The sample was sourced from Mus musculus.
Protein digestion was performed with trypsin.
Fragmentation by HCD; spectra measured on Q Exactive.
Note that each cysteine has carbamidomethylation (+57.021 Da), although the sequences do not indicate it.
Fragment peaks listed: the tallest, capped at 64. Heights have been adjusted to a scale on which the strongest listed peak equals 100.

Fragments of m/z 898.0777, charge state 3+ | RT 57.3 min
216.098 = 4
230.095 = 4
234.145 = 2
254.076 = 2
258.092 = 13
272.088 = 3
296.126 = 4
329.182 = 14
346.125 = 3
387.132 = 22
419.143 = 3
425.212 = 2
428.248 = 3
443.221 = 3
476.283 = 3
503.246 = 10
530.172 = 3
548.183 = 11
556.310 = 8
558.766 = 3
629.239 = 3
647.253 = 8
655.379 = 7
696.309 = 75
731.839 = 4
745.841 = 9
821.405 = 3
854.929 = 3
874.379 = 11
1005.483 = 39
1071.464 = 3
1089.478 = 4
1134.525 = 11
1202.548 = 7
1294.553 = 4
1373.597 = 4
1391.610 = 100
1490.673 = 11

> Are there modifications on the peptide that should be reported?
Yes, the peptide carries a diglycine remnant of ubiquitin on K21.

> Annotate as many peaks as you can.
216.10: int. SQ, 230.10: int. PC-CO, 234.15: y_2, 258.09: int. PC, 272.09: b_3-H2O, 329.18: int. LSQ, 346.13: int. SEE, 387.13: int. PCE, 419.14: b_4, 428.25: int. SQIV, 443.22: int. NLSQ, 476.28: y_3, 503.25: y_8 2+, 530.17: b_5-H2O, 548.18: b_5, 558.77: y_9-H2O 2+, 629.24: b_6-H2O, 647.25: b_6, 696.31: y_11 2+, 745.84: y_12 2+, 821.41: y_6, 874.38: b_8, 1005.48: y_8, 1071.46: b_10-H2O, 1089.48: b_10, 1134.53: y_9, 1202.55: b_11, 1294.55: y_10, 1373.60: y_11-H2O, 1391.61: y_11, 1490.67: y_12

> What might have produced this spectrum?
DSSEEVNLSQIVPCEPSSEEK(+114.04)SK, probability 99%

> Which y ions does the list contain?
y2, y3, y6, y8, y9, y10, y11 and y12.

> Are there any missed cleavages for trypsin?
None present.